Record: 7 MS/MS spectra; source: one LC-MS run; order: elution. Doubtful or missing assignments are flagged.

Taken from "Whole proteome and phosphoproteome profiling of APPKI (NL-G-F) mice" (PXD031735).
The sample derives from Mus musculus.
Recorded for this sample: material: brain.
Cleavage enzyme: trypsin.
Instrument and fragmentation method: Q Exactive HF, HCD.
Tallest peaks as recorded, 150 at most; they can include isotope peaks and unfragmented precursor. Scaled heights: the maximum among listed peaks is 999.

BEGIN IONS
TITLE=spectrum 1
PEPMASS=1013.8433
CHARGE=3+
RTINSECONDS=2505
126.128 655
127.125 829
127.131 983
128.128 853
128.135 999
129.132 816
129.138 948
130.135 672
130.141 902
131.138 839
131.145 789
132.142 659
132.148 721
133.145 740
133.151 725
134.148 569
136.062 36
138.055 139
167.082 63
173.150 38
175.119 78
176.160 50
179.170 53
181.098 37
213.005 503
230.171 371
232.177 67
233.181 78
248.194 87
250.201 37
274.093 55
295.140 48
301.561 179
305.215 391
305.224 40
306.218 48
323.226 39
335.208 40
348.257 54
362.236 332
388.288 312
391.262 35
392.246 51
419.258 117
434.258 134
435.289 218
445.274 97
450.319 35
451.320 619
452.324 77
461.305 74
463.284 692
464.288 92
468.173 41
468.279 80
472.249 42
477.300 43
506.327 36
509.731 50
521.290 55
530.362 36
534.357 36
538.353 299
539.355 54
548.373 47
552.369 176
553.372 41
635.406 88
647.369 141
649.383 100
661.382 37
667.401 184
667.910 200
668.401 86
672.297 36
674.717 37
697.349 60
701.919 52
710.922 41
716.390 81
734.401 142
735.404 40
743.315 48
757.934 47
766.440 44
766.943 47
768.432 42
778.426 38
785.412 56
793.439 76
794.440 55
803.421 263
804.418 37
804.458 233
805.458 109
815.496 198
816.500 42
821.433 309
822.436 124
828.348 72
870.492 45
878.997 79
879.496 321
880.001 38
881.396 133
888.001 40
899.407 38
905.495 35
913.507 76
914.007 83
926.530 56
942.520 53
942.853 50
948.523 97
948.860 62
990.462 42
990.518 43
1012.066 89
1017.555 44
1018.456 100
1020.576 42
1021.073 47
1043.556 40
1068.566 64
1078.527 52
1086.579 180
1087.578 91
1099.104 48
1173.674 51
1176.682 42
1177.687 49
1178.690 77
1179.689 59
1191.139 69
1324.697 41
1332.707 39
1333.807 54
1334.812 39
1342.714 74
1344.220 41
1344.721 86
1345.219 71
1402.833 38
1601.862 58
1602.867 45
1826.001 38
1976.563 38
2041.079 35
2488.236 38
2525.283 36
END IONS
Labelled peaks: y1 +K[TMTpro] 451.320, y2 +S 538.353, y3 +E 667.401, y4 +H 804.458, y6 +PK[TMTpro] 1333.807, b1 +[TMTpro]-G 362.236, b2 +T 463.284, b4 +PS 647.369, b5 +S 734.401, b6 +S 821.433, b8 +PV 1017.555, y3-H2O 649.383, y7-H3PO4 1402.833, y7-H3PO4^2 701.919, y8-H3PO4^2 766.440, y10-H3PO4^2 878.997, b2-H2O 445.274, b5-H2O 716.390, b6-H2O 803.421, b9-H3PO4 1086.579, a2 435.289, a6 793.439, tag ion 305.215, tag reporter 126.128, tag reporter 127.125, tag reporter 127.131, tag reporter 128.128, tag reporter 128.135, tag reporter 129.132, tag reporter 129.138, tag reporter 130.135, tag reporter 130.141, tag reporter 131.138, tag reporter 131.145, tag reporter 132.142, tag reporter 132.148, tag reporter 133.145, tag reporter 133.151, tag reporter 134.148, tag ion 13C 306.218, y1 13C 452.324, b2 13C 464.288, y2 13C 539.355, y3 13C 668.401, b5 13C 735.404, y8-H3PO4^2 13C 766.943, a6 13C 794.440, b6-H2O 13C 804.418, y4 13C 805.458, b6 13C 822.436, y10-H3PO4^2 13C 879.496, y10-H3PO4^2 13C2 880.001, b9-H3PO4 13C 1087.578, y6 13C 1334.812
Sequence: [TMTpro]-GTPSSSPVS[Phospho]PQES[Phospho]PK[TMTpro]HESK[TMTpro] via the M+1 peak
Confidence in the match: 0.99
Calculated monoisotopic mass: 3037.4980 Da
Intensity explained: 73%
Protein: Sorbin and SH3 domain-containing protein 1 (Sorbs1, Q62417)
Taxon: Mus musculus

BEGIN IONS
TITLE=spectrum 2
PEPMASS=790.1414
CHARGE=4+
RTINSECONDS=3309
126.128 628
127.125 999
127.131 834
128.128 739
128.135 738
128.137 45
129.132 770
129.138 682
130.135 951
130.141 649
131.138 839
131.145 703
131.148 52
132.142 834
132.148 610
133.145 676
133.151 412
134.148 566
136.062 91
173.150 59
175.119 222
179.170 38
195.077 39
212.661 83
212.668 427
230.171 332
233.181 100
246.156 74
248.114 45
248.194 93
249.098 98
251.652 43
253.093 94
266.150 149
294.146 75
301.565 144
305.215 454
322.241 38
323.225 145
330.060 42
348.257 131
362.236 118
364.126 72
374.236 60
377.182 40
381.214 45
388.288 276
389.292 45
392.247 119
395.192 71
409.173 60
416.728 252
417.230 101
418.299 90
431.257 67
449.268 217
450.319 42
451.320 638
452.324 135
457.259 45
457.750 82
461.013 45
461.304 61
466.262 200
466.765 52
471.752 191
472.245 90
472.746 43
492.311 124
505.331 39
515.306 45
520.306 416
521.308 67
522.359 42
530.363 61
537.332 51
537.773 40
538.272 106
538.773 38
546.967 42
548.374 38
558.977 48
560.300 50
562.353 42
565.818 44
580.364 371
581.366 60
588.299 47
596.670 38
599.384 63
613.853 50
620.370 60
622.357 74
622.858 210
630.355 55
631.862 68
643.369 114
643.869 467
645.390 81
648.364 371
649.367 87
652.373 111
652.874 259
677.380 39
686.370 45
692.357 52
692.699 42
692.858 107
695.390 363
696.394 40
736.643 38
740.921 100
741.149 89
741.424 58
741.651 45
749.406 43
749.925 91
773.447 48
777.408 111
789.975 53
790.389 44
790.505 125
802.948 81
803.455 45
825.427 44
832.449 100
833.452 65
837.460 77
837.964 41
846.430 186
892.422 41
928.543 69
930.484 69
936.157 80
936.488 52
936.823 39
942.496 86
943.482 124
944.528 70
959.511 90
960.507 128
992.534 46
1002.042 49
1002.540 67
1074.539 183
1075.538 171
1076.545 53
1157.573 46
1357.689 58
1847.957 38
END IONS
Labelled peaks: y1 +K[TMTpro] 451.320, y2 +E 580.364, y3 +D 695.390, y4 +H 832.449, y4^2 416.728, y5 +Q 960.507, y6^2 +N[Deamidated] 538.272, y8^2 +PK[TMTpro] 802.948, b1 +[TMTpro]-G 362.236, b2 +S 449.268, b3 +A 520.306, b4 +Q 648.364, b5 +E 777.408, y2-H2O 562.353, y3-H2O 677.380, y5-H2O 942.496, y5-NH3 943.482, y5-H2O^2 471.752, y5-NH3^2 472.245, y9-H3PO4^2 837.460, y11-H3PO4^2 944.528, y12-H3PO4^2 1002.042, b2-H2O 431.257, b4-H2O 630.355, b6-H3PO4 846.430, b7-H3PO4 959.511, b8-H3PO4 1074.539, a3 492.311, a4 620.370, internal-PK[TMTpro]N[Deamidated] 645.390, internal-PK[TMTpro]N[Deamidated]Q 773.447, tag ion 305.215, tag reporter 126.128, tag reporter 127.125, tag reporter 127.131, tag reporter 128.128, tag reporter 128.135, tag reporter 128.137, tag reporter 129.132, tag reporter 129.138, tag reporter 130.135, tag reporter 130.141, tag reporter 131.138, tag reporter 131.145, tag reporter 131.148, tag reporter 132.142, tag reporter 132.148, tag reporter 133.145, tag reporter 133.151, tag reporter 134.148, y4^2 13C 417.230, y1 13C 452.324, y5-NH3^2 13C 472.746, b3 13C 521.308, y6^2 13C 538.773, y2 13C 581.366, b4 13C 649.367, y3 13C 696.394, y8^2 13C 803.455, y4 13C 833.452, y9-H3PO4^2 13C 837.964, y12-H3PO4^2 13C 1002.540, b8-H3PO4 13C 1075.538, b8-H3PO4 13C2 1076.545
Sequence: [TMTpro]-GSAQES[Phospho]LDTIS[Phospho]PK[TMTpro]N[Deamidated]QHDEK[TMTpro]
Confidence in the match: 0.90
Calculated monoisotopic mass: 3156.5199 Da
Intensity explained: 71%
Protein: Microtubule-associated protein 2 (Map2, P20357)
Taxon: Mus musculus

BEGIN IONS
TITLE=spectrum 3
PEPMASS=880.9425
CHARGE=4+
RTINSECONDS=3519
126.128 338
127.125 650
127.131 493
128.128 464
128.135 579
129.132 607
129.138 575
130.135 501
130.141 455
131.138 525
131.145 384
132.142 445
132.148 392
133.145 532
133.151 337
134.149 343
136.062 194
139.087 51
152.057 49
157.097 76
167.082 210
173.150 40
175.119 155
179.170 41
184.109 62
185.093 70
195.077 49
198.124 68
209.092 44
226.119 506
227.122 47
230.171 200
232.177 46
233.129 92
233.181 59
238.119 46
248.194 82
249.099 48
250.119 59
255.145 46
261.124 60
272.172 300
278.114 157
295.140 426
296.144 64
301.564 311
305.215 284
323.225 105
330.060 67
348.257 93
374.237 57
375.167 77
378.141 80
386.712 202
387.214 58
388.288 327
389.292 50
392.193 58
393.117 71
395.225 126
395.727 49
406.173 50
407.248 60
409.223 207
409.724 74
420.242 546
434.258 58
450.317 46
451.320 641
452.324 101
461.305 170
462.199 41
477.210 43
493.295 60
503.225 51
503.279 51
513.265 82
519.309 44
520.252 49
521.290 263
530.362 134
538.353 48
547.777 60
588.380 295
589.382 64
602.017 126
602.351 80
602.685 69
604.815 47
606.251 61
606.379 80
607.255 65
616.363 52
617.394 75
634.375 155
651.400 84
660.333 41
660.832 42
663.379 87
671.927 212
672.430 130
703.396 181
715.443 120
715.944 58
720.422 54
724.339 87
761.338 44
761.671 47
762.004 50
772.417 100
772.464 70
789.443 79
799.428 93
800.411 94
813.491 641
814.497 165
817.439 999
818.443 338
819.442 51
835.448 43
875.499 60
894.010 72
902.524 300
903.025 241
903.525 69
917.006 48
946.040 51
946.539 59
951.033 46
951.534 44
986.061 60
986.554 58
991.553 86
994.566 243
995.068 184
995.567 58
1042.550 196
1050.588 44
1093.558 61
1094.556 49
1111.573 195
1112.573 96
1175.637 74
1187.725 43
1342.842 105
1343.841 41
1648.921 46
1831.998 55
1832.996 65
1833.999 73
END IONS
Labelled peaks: y1 +K[TMTpro] 451.320, y2 +H 588.380, y4 +PQ 813.491, y4^2 407.248, y6 +PK[TMTpro] 1342.842, y6^2 671.927, y7^2 +S 715.443, y8^2 +N 772.464, y10^2 +PY 902.524, y10^3 602.017, y11^2 +S 946.040, y12^2 +P 994.566, y12^3 663.379, b1 +[TMTpro]-D 420.242, b2 +T 521.290, b3 +L 634.375, y10-NH3^2 894.010, y12-NH3^2 986.061, b2-H2O 503.279, b3-H2O 616.363, b4-H3PO4 703.396, b5-H3PO4 817.439, b7-H3PO4 1042.550, a2 493.295, a3 606.379, internal-PS-CO 157.097, internal-PS-H2O 167.082, internal-PS 185.093, internal-PQ-CO 198.124, internal-PQ 226.119, internal-PY-CO 233.129, internal-YN-CO 250.119, internal-PY 261.124, internal-YN 278.114, internal-PYN 375.167, internal-PQS[Phospho] 393.117, internal-SPYN 462.199, internal-PK[TMTpro] 530.362, internal-SPK[TMTpro] 617.394, internal-PYNSPK[TMTpro] 991.553, tag ion 305.215, tag reporter 126.128, tag reporter 127.125, tag reporter 127.131, tag reporter 128.128, tag reporter 128.135, tag reporter 129.132, tag reporter 129.138, tag reporter 130.135, tag reporter 130.141, tag reporter 131.138, tag reporter 131.145, tag reporter 132.142, tag reporter 132.148, tag reporter 133.145, tag reporter 133.151, tag reporter 134.149, internal-PQ 13C 227.122, y1 13C 452.324, y2 13C 589.382, y10^3 13C 602.351, y10^3 13C2 602.685, y6^2 13C 672.430, y7^2 13C 715.944, y4 13C 814.497, b5-H3PO4 13C 818.443, b5-H3PO4 13C2 819.442, y10^2 13C 903.025, y10^2 13C2 903.525, y11^2 13C 946.539, y12-NH3^2 13C 986.554, y12^2 13C 995.068, y12^2 13C2 995.567, y6 13C 1343.841
Sequence: [TMTpro]-DTLS[Phospho]NPQS[Phospho]PQPSPYNSPK[TMTpro]PQHK[TMTpro] via the M+1 peak
Confidence in the match: 0.90
Competing matches: [TMTpro]-DTLS[Phospho]NPQS[Phospho]PQ[Deamidated]PSPYNSPK[TMTpro]PQHK[TMTpro], 0.05
The 1 Da shift has two readings: isotope or deamidation.
Calculated monoisotopic mass: 3518.7418 Da
Intensity explained: 72%
Protein: E3 ubiquitin-protein ligase NEDD4-like (Nedd4l, Q8CFI0)
Taxon: Mus musculus

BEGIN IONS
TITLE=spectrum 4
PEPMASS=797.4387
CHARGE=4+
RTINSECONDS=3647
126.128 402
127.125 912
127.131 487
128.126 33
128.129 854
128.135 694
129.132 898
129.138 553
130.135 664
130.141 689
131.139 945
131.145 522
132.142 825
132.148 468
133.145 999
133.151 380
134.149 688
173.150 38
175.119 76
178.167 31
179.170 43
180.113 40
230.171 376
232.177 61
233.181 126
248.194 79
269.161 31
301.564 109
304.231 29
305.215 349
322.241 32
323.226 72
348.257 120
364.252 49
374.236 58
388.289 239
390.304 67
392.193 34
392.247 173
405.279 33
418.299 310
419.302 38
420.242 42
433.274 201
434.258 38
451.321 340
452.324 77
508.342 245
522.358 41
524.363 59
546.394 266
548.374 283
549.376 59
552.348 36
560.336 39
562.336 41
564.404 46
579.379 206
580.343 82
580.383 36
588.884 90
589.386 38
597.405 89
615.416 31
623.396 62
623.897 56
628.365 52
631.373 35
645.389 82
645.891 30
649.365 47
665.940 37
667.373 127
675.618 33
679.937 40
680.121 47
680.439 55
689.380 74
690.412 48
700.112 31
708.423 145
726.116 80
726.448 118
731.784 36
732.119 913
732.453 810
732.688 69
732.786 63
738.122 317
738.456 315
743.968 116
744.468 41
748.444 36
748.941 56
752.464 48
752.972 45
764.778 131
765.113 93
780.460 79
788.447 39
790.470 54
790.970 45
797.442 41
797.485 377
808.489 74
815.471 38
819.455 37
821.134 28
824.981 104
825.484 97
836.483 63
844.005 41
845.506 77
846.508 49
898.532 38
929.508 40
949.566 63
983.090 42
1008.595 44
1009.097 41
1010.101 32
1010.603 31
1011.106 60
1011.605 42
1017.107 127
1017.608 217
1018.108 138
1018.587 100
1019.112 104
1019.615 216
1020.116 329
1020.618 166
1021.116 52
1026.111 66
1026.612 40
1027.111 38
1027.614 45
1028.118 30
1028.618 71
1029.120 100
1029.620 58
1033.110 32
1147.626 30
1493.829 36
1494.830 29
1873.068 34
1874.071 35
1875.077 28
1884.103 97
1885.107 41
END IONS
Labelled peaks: y1 +K[TMTpro] 451.321, y2 +P 548.374, y5 +PAE 845.506, b1 +[TMTpro]-S 392.247, b3 +PA 560.336, b4 +E 689.380, b5 +V 788.447, b7-H3PO4^2 645.389, a1 364.252, tag ion 305.215, tag reporter 126.128, tag reporter 127.125, tag reporter 127.131, tag reporter 128.126, tag reporter 128.129, tag reporter 128.135, tag reporter 129.132, tag reporter 129.138, tag reporter 130.135, tag reporter 130.141, tag reporter 131.139, tag reporter 131.145, tag reporter 132.142, tag reporter 132.148, tag reporter 133.145, tag reporter 133.151, tag reporter 134.149, y1 13C 452.324, y2 13C 549.376, b7-H3PO4^2 13C 645.891, y5 13C 846.508
Sequence: [TMTpro]-SPAEVK[TMTpro]S[Phospho]PGEAK[TMTpro]S[Phospho]PAEPK[TMTpro] via the M+1 peak
Confidence in the match: 0.85
Calculated monoisotopic mass: 3184.6928 Da
Intensity explained: 53%
Protein: Neurofilament heavy polypeptide (Nefh, P19246)
Taxon: Mus musculus

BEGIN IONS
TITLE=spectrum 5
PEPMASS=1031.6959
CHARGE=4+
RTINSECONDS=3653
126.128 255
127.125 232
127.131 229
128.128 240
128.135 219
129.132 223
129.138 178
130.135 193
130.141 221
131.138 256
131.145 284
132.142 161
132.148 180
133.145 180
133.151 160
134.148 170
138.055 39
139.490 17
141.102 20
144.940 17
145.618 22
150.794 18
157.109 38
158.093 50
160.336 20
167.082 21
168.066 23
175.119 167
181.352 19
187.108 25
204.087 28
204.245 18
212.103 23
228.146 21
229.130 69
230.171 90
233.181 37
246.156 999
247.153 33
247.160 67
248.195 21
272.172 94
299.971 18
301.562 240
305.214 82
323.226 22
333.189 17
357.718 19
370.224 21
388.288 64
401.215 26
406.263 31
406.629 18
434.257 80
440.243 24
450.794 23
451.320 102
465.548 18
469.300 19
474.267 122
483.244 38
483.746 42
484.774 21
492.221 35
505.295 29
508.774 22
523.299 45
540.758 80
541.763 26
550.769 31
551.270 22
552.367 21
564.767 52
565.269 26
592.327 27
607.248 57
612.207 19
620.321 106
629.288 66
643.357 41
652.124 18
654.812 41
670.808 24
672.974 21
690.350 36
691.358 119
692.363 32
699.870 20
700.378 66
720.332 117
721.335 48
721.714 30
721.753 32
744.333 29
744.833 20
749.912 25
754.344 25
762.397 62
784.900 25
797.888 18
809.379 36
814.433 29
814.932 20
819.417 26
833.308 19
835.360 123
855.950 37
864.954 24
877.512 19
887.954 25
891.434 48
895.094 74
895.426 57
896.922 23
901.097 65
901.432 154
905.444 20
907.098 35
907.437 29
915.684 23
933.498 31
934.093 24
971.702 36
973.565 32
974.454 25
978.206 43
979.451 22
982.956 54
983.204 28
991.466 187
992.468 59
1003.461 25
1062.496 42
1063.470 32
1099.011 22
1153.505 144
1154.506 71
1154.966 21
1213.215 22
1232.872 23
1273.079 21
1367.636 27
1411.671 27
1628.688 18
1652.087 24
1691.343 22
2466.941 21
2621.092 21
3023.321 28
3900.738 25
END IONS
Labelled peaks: y1 +R 175.119, y2 +A 246.156, y4 +LD 474.267, y7 +YGD 809.379, y8^2 +R 483.244, y9^2 +D 540.758, y11^2 +ID 654.812, b1 +[TMTpro]-E 434.257, b3 +GE 620.321, b4 +A 691.358, b5 +A 762.397, b6 +G 819.417, b8 +GD 991.466, b9^2 +H 564.767, b10^2 +E 629.288, b12^2 +TE 744.333, y1-H2O 157.109, y1-NH3 158.093, y2-H2O 228.146, y2-NH3 229.130, y9-H2O 1062.496, y13-NH3^2 754.344, b11-H2O^2 670.808, a1 406.263, a3 592.327, internal-DRYG 492.221, tag ion 305.214, tag reporter 126.128, tag reporter 127.125, tag reporter 127.131, tag reporter 128.128, tag reporter 128.135, tag reporter 129.132, tag reporter 129.138, tag reporter 130.135, tag reporter 130.141, tag reporter 131.138, tag reporter 131.145, tag reporter 132.142, tag reporter 132.148, tag reporter 133.145, tag reporter 133.151, tag reporter 134.148, y2 13C 247.160, y8^2 13C 483.746, b9^2 13C 565.269, b4 13C 692.363, b12^2 13C 744.833, b8 13C 992.468
Sequence: [TMTpro]-EGEAAGGDHETES[Phospho]TS[Phospho]DK[TMTpro]ETDIDDRYGDLDAR via the M+1 peak
Confidence in the match: 0.15
Competing matches: [TMTpro]-EGEAAGGDHETESTS[Phospho]DK[TMTpro]ET[Phospho]DIDDRYGDLDAR via the M+1 peak, 0.10; [TMTpro]-EGEAAGGDHETEST[Phospho]S[Phospho]DK[TMTpro]ETDIDDRYGDLDAR via the M+1 peak, 0.10; [TMTpro]-EGEAAGGDHET[Phospho]ESTS[Phospho]DK[TMTpro]ETDIDDRYGDLDAR via the M+1 peak, 0.10
These differ only in where the modification sits.

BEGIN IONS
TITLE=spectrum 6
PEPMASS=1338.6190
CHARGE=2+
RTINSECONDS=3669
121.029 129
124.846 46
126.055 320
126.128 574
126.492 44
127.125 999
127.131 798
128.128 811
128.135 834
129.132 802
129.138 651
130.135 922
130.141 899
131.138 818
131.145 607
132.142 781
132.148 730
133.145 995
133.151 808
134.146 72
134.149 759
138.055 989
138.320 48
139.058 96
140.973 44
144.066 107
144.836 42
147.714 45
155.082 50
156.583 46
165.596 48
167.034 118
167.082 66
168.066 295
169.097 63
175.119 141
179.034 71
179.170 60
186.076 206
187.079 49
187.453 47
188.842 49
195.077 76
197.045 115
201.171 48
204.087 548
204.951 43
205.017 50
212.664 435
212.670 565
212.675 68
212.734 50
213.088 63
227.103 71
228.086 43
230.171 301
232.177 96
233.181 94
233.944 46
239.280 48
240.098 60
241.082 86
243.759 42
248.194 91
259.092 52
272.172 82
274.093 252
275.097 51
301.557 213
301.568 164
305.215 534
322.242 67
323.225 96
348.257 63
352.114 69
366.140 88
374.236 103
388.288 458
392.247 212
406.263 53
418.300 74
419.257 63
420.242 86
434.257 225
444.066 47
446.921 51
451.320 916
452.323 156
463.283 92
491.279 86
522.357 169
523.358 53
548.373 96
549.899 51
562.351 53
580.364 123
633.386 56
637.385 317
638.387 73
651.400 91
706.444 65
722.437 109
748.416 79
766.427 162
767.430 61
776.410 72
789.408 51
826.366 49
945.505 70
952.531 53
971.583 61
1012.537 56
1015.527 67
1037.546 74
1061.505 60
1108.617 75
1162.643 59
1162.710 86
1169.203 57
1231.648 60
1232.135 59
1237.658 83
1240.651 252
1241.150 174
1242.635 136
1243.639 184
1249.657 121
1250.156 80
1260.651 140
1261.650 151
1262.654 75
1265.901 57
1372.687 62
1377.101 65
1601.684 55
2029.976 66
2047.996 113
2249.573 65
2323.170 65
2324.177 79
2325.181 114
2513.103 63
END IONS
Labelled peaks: y1 +K[TMTpro] 451.320, y2 +E 580.364, y3 +G 637.385, y4 +E 766.427, y6 +SV 952.531, y8 +GV 1108.617, y9 +E 1237.658, b1 +[TMTpro]-S 392.247, b2 +A 463.283, y2-H2O 562.351, y4-H2O 748.416, b5-H3PO4 789.408, b6-H3PO4 945.505, tag ion 305.215, tag reporter 126.128, tag reporter 127.125, tag reporter 127.131, tag reporter 128.128, tag reporter 128.135, tag reporter 129.132, tag reporter 129.138, tag reporter 130.135, tag reporter 130.141, tag reporter 131.138, tag reporter 131.145, tag reporter 132.142, tag reporter 132.148, tag reporter 133.145, tag reporter 133.151, tag reporter 134.146, tag reporter 134.149, y1 13C 452.323, y3 13C 638.387, y4 13C 767.430
Sequence: [TMTpro]-SAS[Phospho]QERS[Phospho]LDEGVSVEGEK[TMTpro] via the M+1 peak
Confidence in the match: 0.85
Competing matches: [TMTpro]-SAS[Phospho]Q[Deamidated]ERS[Phospho]LDEGVSVEGEK[TMTpro], 0.05
The 1 Da shift has two readings: isotope or deamidation.
Calculated monoisotopic mass: 2674.2385 Da
Intensity explained: 57%
Protein: Voltage-dependent R-type calcium channel subunit alpha-1E (Cacna1e, Q61290)
Taxon: Mus musculus

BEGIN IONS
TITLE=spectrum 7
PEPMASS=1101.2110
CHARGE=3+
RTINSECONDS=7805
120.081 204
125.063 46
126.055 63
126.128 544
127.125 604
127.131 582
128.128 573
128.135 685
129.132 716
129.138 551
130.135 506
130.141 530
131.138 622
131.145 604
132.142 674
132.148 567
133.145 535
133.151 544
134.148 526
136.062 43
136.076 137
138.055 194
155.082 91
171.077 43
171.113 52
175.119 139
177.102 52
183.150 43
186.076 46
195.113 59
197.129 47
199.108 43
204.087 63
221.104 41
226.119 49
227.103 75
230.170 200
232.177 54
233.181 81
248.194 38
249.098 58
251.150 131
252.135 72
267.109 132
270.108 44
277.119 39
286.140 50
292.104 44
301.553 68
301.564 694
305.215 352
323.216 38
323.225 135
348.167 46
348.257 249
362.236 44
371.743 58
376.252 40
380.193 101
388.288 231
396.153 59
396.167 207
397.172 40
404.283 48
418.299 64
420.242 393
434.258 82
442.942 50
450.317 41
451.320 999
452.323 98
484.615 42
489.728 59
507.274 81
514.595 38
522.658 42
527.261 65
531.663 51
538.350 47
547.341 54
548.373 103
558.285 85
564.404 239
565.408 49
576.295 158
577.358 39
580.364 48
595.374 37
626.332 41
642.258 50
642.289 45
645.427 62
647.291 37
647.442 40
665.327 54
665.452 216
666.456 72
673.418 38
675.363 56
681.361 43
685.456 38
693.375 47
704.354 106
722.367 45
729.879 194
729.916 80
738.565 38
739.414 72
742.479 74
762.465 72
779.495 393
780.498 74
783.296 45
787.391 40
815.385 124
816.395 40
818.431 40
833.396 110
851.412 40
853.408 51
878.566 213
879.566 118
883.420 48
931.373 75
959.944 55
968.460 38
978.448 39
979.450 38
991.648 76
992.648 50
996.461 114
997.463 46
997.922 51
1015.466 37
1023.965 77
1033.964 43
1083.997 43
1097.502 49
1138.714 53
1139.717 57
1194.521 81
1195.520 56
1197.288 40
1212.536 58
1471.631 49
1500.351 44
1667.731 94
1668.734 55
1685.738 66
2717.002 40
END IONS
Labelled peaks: y1 +K[TMTpro] 451.320, y2 +L 564.404, y3 +T 665.452, y4 +N 779.495, y5 +V 878.566, y6 +L 991.648, y7 +F 1138.714, b1 +[TMTpro]-D 420.242, b2 +S 507.274, b5 +S[Phospho]QE 931.373, y3-H2O 647.442, y4-NH3 762.465, b3-H3PO4 576.295, b4-H3PO4 704.354, b5-H3PO4 833.396, b6-H3PO4 996.461, b7-H3PO4 1097.502, b8-H3PO4 1212.536, b13-H3PO4 1685.738, internal-GID 286.140, internal-LHE 380.193, internal-LHEF 527.261, immonium F 120.081, immonium Y 136.076, tag ion 305.215, tag reporter 126.128, tag reporter 127.125, tag reporter 127.131, tag reporter 128.128, tag reporter 128.135, tag reporter 129.132, tag reporter 129.138, tag reporter 130.135, tag reporter 130.141, tag reporter 131.138, tag reporter 131.145, tag reporter 132.142, tag reporter 132.148, tag reporter 133.145, tag reporter 133.151, tag reporter 134.148, y1 13C 452.323, y2 13C 565.408, y3 13C 666.456, y4 13C 780.498, y5 13C 879.566, y6 13C 992.648, b6-H3PO4 13C 997.463, y7 13C 1139.717
Sequence: [TMTpro]-DSS[Phospho]QEYTDSTGIDLHEFLVNTLK[TMTpro] via the M+1 peak
Confidence in the match: 0.95
Calculated monoisotopic mass: 3299.6096 Da
Intensity explained: 66%